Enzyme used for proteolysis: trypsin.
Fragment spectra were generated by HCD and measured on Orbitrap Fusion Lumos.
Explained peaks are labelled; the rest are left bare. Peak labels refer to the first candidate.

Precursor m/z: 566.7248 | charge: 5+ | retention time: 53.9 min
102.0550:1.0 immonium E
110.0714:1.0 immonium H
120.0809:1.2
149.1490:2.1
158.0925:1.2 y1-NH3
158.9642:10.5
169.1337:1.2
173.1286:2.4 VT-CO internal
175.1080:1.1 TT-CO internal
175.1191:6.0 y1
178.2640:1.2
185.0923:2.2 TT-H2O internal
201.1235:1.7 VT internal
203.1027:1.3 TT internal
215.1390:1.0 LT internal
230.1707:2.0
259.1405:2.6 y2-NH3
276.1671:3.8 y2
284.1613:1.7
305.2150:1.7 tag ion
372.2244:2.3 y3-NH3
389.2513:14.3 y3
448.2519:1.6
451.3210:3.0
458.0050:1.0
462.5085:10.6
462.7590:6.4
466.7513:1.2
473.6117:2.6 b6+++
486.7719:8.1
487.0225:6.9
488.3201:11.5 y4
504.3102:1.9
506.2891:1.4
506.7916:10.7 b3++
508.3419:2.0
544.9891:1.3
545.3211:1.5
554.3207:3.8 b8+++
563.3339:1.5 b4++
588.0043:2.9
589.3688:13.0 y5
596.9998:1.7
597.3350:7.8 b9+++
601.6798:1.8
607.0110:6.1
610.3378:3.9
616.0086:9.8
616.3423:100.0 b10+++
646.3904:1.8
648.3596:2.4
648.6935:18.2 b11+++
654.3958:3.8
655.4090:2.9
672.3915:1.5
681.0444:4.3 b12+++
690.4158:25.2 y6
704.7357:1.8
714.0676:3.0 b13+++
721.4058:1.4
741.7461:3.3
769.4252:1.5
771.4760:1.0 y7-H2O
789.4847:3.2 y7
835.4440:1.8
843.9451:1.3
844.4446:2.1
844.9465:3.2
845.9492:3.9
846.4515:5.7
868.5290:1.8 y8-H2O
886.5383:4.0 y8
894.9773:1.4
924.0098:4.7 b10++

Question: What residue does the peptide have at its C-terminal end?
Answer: Arginine, symbol R.

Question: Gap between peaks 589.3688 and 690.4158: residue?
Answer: Gap: 101.0470 | Match: threonine (T) | Residue mass: 101.0477

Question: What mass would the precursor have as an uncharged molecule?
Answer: 2828.588 Da, where the mass equals 5 times (m/z − 1.00728).

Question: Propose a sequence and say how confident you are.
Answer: [TMTpro]-K[TMTpro]C[Carbamidomethyl]DLHRLEEGPPVTTVLTR (firm, 99%)

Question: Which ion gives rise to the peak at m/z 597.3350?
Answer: What appears at m/z 597.3350 is b9+++, namely the first 9 residues (KCDLHRLEE), charge 3+.

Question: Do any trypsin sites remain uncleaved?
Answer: 2 missed, following K1 and R6.

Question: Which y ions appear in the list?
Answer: y1, y2, y3, y4, y5, y6, y7 and y8.

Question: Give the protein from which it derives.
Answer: Pyruvate dehydrogenase E1 component subunit alpha, somatic form, mitochondrial (Pdha1, P35486), residues 40 to 58.